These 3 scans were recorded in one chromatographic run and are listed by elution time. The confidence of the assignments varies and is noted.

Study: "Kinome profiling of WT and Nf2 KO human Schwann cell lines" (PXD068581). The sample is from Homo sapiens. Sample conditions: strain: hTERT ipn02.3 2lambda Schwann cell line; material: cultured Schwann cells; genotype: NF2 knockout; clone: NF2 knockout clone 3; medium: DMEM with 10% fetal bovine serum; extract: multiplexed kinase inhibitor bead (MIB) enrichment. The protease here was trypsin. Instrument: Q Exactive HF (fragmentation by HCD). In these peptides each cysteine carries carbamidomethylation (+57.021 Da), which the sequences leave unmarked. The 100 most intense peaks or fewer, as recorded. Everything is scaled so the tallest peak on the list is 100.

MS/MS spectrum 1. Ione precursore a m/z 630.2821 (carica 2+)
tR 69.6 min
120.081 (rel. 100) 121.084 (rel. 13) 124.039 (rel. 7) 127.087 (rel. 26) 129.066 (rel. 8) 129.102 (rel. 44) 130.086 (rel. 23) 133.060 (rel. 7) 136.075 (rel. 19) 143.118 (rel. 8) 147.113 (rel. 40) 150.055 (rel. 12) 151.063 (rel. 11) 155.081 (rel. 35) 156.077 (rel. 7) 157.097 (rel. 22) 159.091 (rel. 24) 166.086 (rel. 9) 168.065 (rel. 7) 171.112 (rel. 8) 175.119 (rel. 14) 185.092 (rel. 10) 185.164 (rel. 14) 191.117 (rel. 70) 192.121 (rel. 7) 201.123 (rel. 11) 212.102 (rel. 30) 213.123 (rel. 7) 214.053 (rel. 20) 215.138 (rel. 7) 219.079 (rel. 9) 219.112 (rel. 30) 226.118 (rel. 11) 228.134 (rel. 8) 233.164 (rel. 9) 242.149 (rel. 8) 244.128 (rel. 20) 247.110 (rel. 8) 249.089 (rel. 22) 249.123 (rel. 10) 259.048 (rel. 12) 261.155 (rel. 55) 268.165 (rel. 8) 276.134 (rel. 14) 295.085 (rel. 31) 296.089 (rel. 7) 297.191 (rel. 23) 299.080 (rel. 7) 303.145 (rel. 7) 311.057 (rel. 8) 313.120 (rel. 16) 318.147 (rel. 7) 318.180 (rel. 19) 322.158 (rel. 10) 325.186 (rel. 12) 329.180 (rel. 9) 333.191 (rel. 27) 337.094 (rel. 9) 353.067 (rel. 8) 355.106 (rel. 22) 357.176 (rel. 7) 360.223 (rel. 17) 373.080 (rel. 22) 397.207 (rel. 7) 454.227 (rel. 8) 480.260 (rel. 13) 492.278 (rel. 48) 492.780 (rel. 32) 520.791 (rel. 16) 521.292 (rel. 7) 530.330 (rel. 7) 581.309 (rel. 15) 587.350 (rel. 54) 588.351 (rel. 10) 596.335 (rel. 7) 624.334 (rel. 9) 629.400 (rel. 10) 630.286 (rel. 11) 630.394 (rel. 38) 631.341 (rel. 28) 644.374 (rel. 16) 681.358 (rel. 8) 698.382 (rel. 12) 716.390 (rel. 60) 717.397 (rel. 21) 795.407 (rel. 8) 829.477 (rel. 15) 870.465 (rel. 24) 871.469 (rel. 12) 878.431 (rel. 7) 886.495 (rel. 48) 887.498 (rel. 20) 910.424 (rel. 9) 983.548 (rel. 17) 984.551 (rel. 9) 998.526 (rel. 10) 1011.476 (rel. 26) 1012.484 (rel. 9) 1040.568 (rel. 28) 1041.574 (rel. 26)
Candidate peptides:
1. TM(+15.99)TDDVTFWK (prob. 99%)
Modified residues: oxidation on M2
Elemental formula: C56H82N12O19S
Bonds covered: 7 of 9
Taxon: Homo sapiens
Specificity: one end was not made by the enzyme
Residues the ladder does not order: T1-M2, D5-V6
What each peak is:
y1+ +K	147.113
y2+ +W	333.191
y3+ +F	480.260
y4+ +T	581.309
y6+ +DV	795.407
y7+ +D	910.424
y8+ +T	1011.476
b2+ +TM(+15.99)	249.089
y1-H2O+	129.102
y1-NH3+	130.086
b2-CH4SO+	185.092
precursor++	630.286
F immonium	120.081
W immonium	159.091
F immonium isotope	121.084
y8+ isotope	1012.484

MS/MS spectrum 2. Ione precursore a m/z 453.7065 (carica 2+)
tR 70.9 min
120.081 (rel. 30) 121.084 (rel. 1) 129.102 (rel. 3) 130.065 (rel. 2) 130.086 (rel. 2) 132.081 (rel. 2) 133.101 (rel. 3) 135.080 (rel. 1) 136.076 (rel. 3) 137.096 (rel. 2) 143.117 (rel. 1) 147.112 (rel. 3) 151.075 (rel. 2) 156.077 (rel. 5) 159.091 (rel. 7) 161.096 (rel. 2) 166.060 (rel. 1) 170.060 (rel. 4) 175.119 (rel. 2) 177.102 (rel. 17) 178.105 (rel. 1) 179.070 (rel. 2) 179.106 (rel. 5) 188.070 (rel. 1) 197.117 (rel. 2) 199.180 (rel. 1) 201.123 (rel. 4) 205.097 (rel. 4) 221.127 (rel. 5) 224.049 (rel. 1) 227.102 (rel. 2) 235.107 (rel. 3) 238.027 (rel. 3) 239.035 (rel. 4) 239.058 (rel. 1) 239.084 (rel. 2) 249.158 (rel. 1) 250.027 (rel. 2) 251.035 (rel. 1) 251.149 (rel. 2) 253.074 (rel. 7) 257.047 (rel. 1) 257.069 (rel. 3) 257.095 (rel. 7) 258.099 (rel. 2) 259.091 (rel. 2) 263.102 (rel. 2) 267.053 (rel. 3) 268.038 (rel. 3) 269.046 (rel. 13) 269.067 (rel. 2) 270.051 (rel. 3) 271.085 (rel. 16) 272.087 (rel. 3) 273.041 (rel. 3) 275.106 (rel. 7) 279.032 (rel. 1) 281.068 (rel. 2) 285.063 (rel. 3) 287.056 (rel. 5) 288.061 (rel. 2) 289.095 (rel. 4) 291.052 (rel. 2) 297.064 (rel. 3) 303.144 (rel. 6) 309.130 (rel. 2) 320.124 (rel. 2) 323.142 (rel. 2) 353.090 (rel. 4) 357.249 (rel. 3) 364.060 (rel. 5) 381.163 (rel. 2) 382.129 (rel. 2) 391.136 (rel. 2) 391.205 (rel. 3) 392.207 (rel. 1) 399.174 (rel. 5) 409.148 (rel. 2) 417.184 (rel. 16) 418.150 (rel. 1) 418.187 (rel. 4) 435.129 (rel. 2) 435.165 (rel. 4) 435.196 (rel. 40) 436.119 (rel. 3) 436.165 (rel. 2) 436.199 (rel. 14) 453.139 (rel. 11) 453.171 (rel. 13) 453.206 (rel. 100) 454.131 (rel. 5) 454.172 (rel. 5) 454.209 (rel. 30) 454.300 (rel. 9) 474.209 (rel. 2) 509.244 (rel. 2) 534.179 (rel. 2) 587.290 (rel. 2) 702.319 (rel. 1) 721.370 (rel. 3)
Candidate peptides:
1. GFDIGNHF (prob. 60%)
What each peak is:
y2+ +HF	303.144
y3+ +N	417.184
y4+ +G	474.209
y5+ +I	587.290
y6+ +D	702.319
b2+ +GF	205.097
b3+ +D	320.124
y3-H2O+	399.174
a2+	177.102
internal-GNH	309.130
F immonium	120.081
F immonium isotope	121.084
a2+ isotope	178.105
y3+ isotope	418.187

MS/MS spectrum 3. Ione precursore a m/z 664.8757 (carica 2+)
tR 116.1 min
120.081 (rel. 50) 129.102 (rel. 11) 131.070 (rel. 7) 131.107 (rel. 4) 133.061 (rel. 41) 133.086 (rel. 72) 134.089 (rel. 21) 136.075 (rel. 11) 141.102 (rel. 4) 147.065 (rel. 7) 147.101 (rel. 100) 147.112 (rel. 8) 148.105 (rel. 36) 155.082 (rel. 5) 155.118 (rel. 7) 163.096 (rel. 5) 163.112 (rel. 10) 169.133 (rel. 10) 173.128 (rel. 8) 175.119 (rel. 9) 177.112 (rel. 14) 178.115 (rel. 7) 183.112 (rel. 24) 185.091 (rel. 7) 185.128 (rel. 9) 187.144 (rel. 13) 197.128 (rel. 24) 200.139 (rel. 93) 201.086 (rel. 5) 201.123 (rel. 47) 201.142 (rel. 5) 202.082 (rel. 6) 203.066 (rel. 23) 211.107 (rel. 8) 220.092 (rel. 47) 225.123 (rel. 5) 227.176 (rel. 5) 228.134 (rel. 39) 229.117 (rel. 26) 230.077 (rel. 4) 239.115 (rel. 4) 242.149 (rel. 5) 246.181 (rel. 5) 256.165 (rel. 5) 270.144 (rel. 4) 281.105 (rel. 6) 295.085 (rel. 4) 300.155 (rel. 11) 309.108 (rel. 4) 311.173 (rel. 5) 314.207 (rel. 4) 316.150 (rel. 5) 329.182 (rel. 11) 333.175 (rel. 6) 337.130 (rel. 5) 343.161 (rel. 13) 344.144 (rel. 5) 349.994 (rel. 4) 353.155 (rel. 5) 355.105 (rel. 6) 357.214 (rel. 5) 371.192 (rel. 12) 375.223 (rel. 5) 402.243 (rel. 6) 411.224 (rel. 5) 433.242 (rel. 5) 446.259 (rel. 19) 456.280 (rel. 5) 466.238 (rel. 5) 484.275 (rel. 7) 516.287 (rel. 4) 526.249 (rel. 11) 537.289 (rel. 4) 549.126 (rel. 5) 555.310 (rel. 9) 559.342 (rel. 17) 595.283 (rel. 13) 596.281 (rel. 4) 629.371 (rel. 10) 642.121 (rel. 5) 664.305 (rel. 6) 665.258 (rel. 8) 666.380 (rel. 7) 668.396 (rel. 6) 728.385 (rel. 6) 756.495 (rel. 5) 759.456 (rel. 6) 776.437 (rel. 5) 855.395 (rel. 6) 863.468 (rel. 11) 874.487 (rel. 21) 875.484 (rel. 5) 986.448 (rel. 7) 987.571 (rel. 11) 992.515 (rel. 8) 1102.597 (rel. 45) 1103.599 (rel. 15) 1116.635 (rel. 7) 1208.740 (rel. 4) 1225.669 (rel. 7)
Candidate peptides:
1. VEAALALQSLISN (prob. 99%)
Modified residues: none
Elemental formula: C58H101N15O20
Bonds covered: 10 of 12
Taxon: Homo sapiens
Specificity: one end was not made by the enzyme
Residues the ladder does not order: V1-E2, Q8-S9
What each peak is:
y1+ +N	133.061
y2+ +S	220.092
y3+ +I	333.175
y4+ +L	446.259
b2+ +VE	229.117
b3+ +A	300.155
b4+ +A	371.192
b5+ +L	484.275
b6+ +A	555.310
b7+ +L	668.396
y2-H2O+	202.082
y2-NH3+	203.066
y3-NH3+	316.150
b2-H2O+	211.107
a2+	201.123
a5+	456.280
internal-AAL	256.165
internal-LQS-H2O	311.173
internal-SLI	314.207
internal-LQS	329.182